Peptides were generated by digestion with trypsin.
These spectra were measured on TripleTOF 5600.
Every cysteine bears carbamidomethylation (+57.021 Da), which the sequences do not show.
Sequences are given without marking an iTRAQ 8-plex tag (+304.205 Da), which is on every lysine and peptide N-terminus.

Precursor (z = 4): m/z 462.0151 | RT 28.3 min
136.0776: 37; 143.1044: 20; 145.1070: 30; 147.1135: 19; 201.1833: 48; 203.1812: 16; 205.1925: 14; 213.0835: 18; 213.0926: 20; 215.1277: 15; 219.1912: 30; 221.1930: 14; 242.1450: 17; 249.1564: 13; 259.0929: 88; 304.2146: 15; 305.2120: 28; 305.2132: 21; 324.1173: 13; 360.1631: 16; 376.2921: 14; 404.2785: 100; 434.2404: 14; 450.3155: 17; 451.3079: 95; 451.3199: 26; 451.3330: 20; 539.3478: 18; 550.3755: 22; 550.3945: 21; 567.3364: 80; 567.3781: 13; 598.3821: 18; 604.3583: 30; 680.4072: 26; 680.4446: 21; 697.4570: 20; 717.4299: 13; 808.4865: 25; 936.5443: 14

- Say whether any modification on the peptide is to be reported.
  The answer is no.

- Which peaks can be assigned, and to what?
  * 451.3199 = y1
* 550.3945 = y2
* 697.4570 = y3
* 404.2785 = b1
* 567.3364 = b2
* 808.4865 = b4
* 936.5443 = b5
* 376.2921 = a1
* 539.3478 = a2
* 136.0776 = immonium Y
* 305.2120 = whole tag

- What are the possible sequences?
  VYLQQPDFVK, very high, 99%